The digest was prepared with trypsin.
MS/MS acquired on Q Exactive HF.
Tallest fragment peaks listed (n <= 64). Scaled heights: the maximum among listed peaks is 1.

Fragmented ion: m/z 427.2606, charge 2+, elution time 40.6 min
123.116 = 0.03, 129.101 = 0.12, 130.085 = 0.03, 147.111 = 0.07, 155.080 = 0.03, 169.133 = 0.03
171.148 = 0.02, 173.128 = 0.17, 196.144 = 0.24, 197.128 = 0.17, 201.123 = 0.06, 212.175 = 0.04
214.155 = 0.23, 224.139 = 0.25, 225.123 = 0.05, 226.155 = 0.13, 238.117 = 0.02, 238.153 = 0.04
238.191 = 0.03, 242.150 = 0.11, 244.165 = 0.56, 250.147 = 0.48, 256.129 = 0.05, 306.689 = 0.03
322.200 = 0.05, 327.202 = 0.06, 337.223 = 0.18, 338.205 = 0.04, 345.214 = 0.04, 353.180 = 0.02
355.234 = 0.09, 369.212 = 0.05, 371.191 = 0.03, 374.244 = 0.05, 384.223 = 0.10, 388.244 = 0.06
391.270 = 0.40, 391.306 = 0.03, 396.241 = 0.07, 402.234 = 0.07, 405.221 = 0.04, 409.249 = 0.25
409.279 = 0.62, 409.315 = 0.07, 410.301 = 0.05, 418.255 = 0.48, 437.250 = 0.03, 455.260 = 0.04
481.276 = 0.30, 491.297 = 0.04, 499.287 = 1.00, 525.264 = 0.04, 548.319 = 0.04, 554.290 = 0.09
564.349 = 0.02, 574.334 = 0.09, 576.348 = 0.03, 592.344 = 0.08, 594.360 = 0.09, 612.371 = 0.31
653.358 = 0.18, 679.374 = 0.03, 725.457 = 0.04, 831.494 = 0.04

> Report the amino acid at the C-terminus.
That is lysine (K).

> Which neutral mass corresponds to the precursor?
852.507 Da, found by subtracting 1.00728 from the m/z and multiplying the difference by 2.

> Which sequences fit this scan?
QLLPGTPK
Reliability: very high
Alternative assignments: none

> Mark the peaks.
[(129.101, "y1-H2O"), (130.085, "y1-NH3"), (147.111, "y1"), (155.080, "int. PG"), (214.155, "a2"), (224.139, "b2-H2O"), (225.123, "b2-NH3"), (226.155, "y2-H2O"), (238.117, "int. PGT-H2O"), (242.150, "b2"), (244.165, "y2"), (250.147, "y5^2"), (256.129, "int. PGT"), (306.689, "y6^2"), (327.202, "y3-H2O"), (337.223, "b3-H2O"), (338.205, "b3-NH3"), (345.214, "y3"), (353.180, "int. PGTP"), (355.234, "b3"), (369.212, "int. LPGT"), (384.223, "y4-H2O"), (402.234, "y4"), (418.255, "prec-H2O^2"), (481.276, "y5-H2O"), (491.297, "b5-H2O"), (499.287, "y5"), (592.344, "b6-H2O"), (594.360, "y6-H2O"), (612.371, "y6"), (725.457, "y7")]

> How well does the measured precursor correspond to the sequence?
m/z (calc) = 427.2607; error = -0.3 ppm.